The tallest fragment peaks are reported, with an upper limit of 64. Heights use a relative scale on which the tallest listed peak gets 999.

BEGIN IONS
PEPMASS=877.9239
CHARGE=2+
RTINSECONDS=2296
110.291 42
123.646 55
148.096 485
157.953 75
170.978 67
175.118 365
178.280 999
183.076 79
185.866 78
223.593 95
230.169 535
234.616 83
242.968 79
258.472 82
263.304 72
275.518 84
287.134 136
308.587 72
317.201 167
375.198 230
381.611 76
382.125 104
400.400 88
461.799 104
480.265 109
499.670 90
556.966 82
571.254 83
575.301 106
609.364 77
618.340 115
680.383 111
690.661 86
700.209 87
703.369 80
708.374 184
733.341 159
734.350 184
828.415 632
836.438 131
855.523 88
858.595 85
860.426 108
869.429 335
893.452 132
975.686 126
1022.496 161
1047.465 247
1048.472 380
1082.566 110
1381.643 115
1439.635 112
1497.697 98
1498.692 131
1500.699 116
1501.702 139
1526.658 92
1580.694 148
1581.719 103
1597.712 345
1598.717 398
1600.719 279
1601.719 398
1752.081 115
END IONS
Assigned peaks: 175.12 [y1] | 375.20 [y3] | 733.34 [y7] | 1047.47 [y11] | 317.20 [b1] | 480.27 [b2] | 708.37 [b3] | 836.44 [b5] | 893.45 [b6] | 1022.50 [b7] | 287.13 [y2-NH3] | 680.38 [a3] | 230.17 [tag ion]
Sequence: (+229.16)-SYK(+100.02)GAGEAGTEAER
Match confidence: probable, 90%
Calculated monoisotopic mass: 1753.8322 Da; Error: +0.6 ppm; Explained intensity: 24%; Backbone bonds with an ion: 8 of 13; Residues whose order the peaks leave open: G4-A5, A8-E11, A12-E13

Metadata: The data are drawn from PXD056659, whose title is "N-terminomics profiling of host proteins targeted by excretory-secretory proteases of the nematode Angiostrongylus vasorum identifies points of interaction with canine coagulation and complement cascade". Organisms in this study: Canis lupus familiaris and Angiostrongylus vasorum. The study asks which canine blood proteins are cleaved by excretory/secretory proteins (ESP, containing proteases) of the nematode Angiostrongylus vasorum. Plasma and serum from 5 healthy dogs were incubated with ESP or PBS. N-terminal peptides were enriched by TAILS with TMT10plex labelling, so each run holds all 10 samples of one material, injected in technical triplicate. ProteoMiner enrichment, reduction/alkylation, TMT10plex N-terminal labelling, pooling, trypsin digestion, HPG-ALD polymer negative selection (TAILS), C18 cleanup; nanoLC C18 Orbitrap Fusion Lumos DDA, HCD, positive mode. Experimental condition: material: plasma (citrate); health: healthy; tmt channels: Angiostrongylus vasorum ESP-treated and PBS control, 5 dogs each; extract: post-polymer N-terminal peptides (TAILS). The digesting enzyme was trypsin. Instrument used: Orbitrap Fusion Lumos. Fragmentation used: HCD.